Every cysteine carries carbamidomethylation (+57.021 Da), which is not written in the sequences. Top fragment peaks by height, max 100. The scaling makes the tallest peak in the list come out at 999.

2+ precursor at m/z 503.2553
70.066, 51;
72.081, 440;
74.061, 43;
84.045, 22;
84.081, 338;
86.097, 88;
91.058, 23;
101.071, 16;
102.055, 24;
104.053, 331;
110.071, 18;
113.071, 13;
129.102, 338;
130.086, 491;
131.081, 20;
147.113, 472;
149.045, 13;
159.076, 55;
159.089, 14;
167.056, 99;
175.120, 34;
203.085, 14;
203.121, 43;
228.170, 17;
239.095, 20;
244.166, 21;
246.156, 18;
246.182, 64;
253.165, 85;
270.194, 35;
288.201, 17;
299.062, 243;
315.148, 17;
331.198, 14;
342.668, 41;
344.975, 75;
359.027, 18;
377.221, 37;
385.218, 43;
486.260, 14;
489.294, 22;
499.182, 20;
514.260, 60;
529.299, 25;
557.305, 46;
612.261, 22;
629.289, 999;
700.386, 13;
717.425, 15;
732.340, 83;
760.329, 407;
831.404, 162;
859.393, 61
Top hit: LRDEDMVK (almost certain)
Formula: C41H72N12O15S; Explained intensity: 80%; Observed mass: 1004.496 Da; Order not shown by the fragments: L1-R2
Fragment matches: [(72.081, "imm. V"), (84.045, "imm. E-H2O"), (84.081, "imm. K-NH3"), (86.097, "imm. L/I"), (102.055, "imm. E"), (104.053, "imm. M"), (129.102, "y_1-H2O"), (130.086, "y_1-NH3"), (147.113, "y_1"), (228.170, "y_2-H2O"), (246.182, "y_2"), (253.165, "b_2-NH3"), (270.194, "b_2"), (315.148, "b_5²⁺"), (377.221, "y_3"), (385.218, "b_3"), (514.260, "b_4"), (612.261, "b_5-NH3"), (629.289, "b_5"), (760.329, "b_6"), (831.404, "a_7"), (859.393, "b_7")]

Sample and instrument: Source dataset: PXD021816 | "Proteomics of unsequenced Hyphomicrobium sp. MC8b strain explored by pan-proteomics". Taxonomy: Hyphomicrobium sp. MC8b. Recorded for this sample: strain: MC8b; material: cells; medium: mineral minimal medium; time: exponential phase; genome: PRJEB40967. Peptides were produced with trypsin as the protease. The experiment used Q Exactive HF as its mass spectrometer.